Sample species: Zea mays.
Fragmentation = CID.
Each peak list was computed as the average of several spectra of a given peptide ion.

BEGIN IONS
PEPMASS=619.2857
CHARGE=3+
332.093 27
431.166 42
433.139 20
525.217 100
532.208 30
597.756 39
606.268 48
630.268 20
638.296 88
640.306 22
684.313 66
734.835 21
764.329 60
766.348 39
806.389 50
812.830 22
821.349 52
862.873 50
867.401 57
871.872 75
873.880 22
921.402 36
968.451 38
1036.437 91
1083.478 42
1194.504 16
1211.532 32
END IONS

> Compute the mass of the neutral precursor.
The m/z less the proton mass (1.00728), all multiplied by 3, is 1854.835 Da.

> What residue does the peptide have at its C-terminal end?
That is methionine (M).

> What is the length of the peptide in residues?
Residues: 16.

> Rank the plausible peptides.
{"ITNC(+57.02)GVQDTTQIHTHM": "99%"}

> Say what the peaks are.
ion	m/z
internal NC(+57.02)G	332.093
internal NC(+57.02)GV	431.166
internal TNC(+57.02)G	433.139
y4	525.217
y10-NH3 2+	597.756
y10 2+	606.268
y5	638.296
y12 2+	684.313
b13 2+	734.835
y13 2+	764.329
y6	766.348
y14-NH3 2+	812.830
y14 2+	821.349
y15-H2O 2+	862.873
y7	867.401
y15 2+	871.872
y8	968.451
y9	1083.478
y10-NH3	1194.504
y10	1211.532